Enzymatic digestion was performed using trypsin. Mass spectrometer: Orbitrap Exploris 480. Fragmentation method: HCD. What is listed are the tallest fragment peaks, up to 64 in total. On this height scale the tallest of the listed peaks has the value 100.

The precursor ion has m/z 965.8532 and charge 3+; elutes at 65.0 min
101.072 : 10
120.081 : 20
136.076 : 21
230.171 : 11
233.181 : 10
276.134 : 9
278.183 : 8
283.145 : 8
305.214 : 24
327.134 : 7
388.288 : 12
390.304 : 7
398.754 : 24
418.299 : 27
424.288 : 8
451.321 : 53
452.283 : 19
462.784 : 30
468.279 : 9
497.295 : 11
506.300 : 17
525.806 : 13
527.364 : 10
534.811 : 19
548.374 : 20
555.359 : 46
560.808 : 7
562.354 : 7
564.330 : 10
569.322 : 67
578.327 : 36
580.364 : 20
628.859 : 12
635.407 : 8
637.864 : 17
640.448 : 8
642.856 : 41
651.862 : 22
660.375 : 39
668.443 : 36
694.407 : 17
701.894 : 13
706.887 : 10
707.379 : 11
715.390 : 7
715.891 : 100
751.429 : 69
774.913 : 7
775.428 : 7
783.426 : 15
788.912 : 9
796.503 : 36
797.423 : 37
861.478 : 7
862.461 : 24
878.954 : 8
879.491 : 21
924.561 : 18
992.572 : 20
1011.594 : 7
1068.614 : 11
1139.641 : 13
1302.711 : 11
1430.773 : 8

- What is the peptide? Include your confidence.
    (+304.21)-LHLQQSGSFQYYFLQGNEK(+304.21): 0.99

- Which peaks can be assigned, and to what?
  {"y1": 451.321, "y2": 580.364, "y3": 694.407, "y4": 751.429, "y5": 879.491, "y6": 992.572, "y7": 1139.641, "b1": 418.299, "b2": 555.359, "b2^2": 278.183, "b3": 668.443, "b4": 796.503, "b4^2": 398.754, "b5": 924.561, "b5^2": 462.784, "b6": 1011.594, "b6^2": 506.300, "b7": 1068.614, "b7^2": 534.811, "b8^2": 578.327, "b9": 1302.711, "b9^2": 651.862, "b10": 1430.773, "b10^2": 715.891, "b11^2": 797.423, "b12^2": 878.954, "y2-H2O": 562.354, "y5-H2O": 861.478, "y5-NH3": 862.461, "b6-H2O^2": 497.295, "b7-H2O^2": 525.806, "b8-H2O^2": 569.322, "b9-H2O^2": 642.856, "b10-H2O^2": 706.887, "b10-NH3^2": 707.379, "b11-NH3^2": 788.912, "a1": 390.304, "a2": 527.364, "a3": 640.448, "int. FQ": 276.134, "int. YY": 327.134, "immonium Q": 101.072, "immonium F": 120.081, "immonium Y": 136.076, "whole tag": 305.214}

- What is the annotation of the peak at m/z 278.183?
  The signal at m/z 278.183 is annotated b2^2: the first 2 residues (LH), charge 2+.

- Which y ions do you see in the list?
  y1, y2, y3, y4, y5, y6 and y7.

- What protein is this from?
  Glycogen debranching enzyme (Agl, F8VPN4), residues 83 to 101.

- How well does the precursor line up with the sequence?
  Calculated m/z 965.8477 implies an error of +5.7 ppm.